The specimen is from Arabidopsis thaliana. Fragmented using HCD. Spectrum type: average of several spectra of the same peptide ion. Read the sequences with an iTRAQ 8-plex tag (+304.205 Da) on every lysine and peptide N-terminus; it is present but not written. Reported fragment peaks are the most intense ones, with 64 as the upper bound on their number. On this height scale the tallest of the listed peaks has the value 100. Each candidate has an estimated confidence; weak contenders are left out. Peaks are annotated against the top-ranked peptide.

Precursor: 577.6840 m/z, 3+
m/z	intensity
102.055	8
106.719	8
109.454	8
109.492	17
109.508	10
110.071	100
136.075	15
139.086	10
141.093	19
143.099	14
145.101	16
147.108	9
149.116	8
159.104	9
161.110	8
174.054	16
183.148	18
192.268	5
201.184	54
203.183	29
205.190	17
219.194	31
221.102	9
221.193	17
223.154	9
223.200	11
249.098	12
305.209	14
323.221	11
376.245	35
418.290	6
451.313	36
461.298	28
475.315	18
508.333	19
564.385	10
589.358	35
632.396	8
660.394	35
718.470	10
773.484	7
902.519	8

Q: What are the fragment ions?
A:
ion	m/z
y1	451.313
b1	376.245
b2	475.315
b3	589.358
b4	660.394
b5	773.484
b6	902.519
a4	632.396
imm. E	102.055
imm. H	110.071
tag ion	305.209

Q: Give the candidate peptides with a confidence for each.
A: AVNALEQHIK
Probability: 0.99

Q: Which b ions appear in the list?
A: b1, b2, b3, b4, b5 and b6.

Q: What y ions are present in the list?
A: y1.

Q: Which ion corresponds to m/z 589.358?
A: The peak at m/z 589.358 is assigned to b3, which represents the first 3 residues (AVN), charge 1+.